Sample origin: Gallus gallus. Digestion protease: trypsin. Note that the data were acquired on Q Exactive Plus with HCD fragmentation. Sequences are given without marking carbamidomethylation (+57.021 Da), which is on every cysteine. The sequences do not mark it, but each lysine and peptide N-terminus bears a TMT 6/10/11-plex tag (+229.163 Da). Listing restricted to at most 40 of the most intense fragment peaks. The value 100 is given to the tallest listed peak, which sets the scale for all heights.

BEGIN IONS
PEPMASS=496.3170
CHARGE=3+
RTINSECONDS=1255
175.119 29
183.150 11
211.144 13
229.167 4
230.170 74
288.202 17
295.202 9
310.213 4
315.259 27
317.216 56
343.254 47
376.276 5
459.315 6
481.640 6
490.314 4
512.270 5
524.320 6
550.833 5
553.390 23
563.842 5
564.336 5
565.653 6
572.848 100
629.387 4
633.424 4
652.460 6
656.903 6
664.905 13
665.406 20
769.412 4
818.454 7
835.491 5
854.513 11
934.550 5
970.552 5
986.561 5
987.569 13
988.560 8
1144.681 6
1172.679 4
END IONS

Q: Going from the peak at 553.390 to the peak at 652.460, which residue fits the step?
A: The difference is 99.070, which corresponds to valine (V), residue mass 99.068.

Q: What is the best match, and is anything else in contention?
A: IPLVSDTKR
Match confidence: almost certain, 99%

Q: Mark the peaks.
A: 175.119 y(1), 183.150 internal PL-28, 211.144 internal PL, 230.170 whole tag, 310.213 internal PLV, 315.259 a(1), 317.216 y(3)^2, 343.254 b(1), 459.315 internal TK, 490.314 precursor-18^3, 512.270 internal PLVSD, 524.320 y(7)^2, 553.390 b(3), 563.842 y(8)-18^2, 564.336 y(8)-17^2, 572.848 y(8)^2, 633.424 y(3), 652.460 b(4), 818.454 y(5)-17, 854.513 b(6), 934.550 y(6), 1144.681 y(8)

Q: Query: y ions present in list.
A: y1, y3, y6, y7 and y8.

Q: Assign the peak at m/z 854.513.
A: The ion observed at m/z 854.513 is b(6). It represents the first 6 residues (IPLVSD), charge 1+.

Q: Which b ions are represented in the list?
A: b1, b3, b4 and b6.

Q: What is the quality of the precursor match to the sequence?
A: Since the calculated m/z is 496.3168, the error works out to +0.5 ppm.